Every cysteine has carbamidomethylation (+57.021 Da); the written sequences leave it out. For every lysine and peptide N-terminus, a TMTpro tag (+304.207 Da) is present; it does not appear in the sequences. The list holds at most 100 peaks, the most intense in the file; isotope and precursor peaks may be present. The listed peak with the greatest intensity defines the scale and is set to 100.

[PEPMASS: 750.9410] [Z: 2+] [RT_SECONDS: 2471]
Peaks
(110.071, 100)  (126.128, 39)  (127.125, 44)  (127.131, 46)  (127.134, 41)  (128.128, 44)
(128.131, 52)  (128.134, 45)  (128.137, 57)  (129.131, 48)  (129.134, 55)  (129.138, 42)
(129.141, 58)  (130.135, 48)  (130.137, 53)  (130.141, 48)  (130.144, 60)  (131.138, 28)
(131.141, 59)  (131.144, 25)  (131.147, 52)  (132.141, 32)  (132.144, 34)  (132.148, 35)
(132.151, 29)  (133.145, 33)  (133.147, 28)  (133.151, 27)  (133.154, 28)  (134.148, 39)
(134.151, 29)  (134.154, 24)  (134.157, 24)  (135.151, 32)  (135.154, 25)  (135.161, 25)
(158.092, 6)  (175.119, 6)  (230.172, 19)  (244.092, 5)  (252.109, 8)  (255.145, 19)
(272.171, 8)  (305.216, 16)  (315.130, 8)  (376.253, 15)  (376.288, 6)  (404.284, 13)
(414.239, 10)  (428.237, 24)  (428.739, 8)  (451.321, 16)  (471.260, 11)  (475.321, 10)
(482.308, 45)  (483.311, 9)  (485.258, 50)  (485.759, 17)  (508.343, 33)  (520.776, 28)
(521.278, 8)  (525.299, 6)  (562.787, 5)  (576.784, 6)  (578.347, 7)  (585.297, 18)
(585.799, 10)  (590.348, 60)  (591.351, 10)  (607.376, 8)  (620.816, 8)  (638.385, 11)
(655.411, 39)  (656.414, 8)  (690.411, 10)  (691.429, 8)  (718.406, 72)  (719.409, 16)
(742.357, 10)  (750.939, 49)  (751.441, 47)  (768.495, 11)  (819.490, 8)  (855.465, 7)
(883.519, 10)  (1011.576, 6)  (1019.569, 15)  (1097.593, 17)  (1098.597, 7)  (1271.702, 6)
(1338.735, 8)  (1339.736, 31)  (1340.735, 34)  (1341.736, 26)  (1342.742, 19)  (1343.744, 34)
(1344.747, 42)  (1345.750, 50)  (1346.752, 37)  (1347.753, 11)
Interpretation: VSSLQAEPLPR
Reliability: 99%
Modified residues: only the fixed ones
Precursor mass error: +2.8 ppm
Explained intensity: 63%
Bond coverage: 7 of 10
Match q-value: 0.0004
From protein: Rab3 GTPase-activating protein non-catalytic subunit (RAB3GAP2, Q9H2M9)
Taxon: Homo sapiens
Observed mass: 1499.867 Da
Order not fixed by the main ion series: A6-E7, P8-L9
Ion assignments: tag reporter 126.128, tag reporter 127.125, tag reporter 127.131, tag reporter 127.134, tag reporter 128.128, tag reporter 128.131, tag reporter 128.134, tag reporter 128.137, tag reporter 129.131, tag reporter 129.134, tag reporter 129.138, tag reporter 129.141, tag reporter 130.135, tag reporter 130.137, tag reporter 130.141, tag reporter 130.144, tag reporter 131.138, tag reporter 131.141, tag reporter 131.144, tag reporter 131.147, tag reporter 132.141, tag reporter 132.144, tag reporter 132.148, tag reporter 132.151, tag reporter 133.145, tag reporter 133.147, tag reporter 133.151, tag reporter 133.154, tag reporter 134.148, tag reporter 134.151, tag reporter 134.154, tag reporter 134.157, tag reporter 135.151, tag reporter 135.154, tag reporter 135.161, y1-NH3 158.092, y1 175.119, y2-NH3 255.145, y2 272.171, whole tag 305.216, a1 376.288, b1 404.284, y4 482.308, y4 M+1 483.311, b3 578.347, b4 691.429, parent++ 750.939, parent++ M+1 751.441, b5 819.490, b7 1019.569, y10 1097.593, y10 M+1 1098.597
Apparently also in the isolation window: AVDQHNAEAQDIFGK (3+, m/z 751.07): y1 451.321, b2 475.321, y2 508.343, b3 590.348, y3 655.411, b4 718.406, y4 768.495, b5 855.465, y5 883.519, y6 1011.576

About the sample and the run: The sample is from Homo sapiens. Conditions of this sample: material: cells. The protein sample was treated with trypsin for digestion. The experiment used HCD for fragmentation.